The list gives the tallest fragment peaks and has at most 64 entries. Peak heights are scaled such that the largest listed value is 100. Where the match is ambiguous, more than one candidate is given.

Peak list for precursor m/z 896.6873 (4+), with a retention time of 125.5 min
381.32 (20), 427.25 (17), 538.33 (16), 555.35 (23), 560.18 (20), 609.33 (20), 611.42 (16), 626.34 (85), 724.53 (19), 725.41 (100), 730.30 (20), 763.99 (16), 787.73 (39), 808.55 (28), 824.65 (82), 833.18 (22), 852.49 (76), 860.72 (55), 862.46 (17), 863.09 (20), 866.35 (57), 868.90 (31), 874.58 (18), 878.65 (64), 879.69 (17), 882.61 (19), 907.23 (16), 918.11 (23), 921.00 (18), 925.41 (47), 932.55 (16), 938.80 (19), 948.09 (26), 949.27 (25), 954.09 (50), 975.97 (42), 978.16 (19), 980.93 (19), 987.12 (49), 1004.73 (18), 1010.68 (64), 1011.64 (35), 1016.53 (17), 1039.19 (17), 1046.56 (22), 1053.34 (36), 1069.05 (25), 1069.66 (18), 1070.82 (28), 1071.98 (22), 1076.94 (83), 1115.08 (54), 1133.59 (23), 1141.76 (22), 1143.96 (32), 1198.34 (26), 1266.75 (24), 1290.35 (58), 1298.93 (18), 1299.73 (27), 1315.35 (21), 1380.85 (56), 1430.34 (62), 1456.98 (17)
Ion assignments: {"y4": 427.25, "y5": 555.35, "y6": 626.34, "y7": 725.41, "y8": 824.65, "y13^2+": 724.53, "b14^2+": 787.73, "b15^2+": 868.90, "b16^2+": 925.41, "b17^2+": 975.97, "b19^2+": 1069.05, "b20^2+": 1133.59, "b21^2+": 1198.34, "b23^2+": 1298.93, "b24^2+": 1380.85, "b24^3+": 921.00, "b25^2+": 1430.34, "b25^3+": 954.09, "b26^3+": 987.12, "b27^3+": 1010.68, "b28^3+": 1053.34, "b29^3+": 1076.94, "b30^3+": 1115.08, "b23-H2O^2+": 1290.35, "b11^2+ or y6-NH3": 609.33}
Call: K[+8.0142]VDLDTHAITDQIDYLTADEEDSYVVAQANSK[+8.0142] (0.99)
PTMs: a heavy SILAC label on K1 and a heavy SILAC label on K32
Elemental formula: C141[13C]12H239N35[15N]4O59
Share of listed intensity explained: 53%
Bond coverage: 15 of 31
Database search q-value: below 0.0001
Protein match: DNA-directed RNA polymerase subunit beta (rpoB, A6QEJ4)
Position in protein: 548-579
Organism: Staphylococcus aureus
Measured neutral mass: 3582.720 Da
Stretches of unproven order: K1-D14, A18-D19, D22-S23, S31-K32

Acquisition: Sample source (organism): Staphylococcus aureus subsp. aureus str. Newman. enzyme=trypsin. The method of fragmentation was CID. The fragment scans are low resolution (about ±0.5 m/z).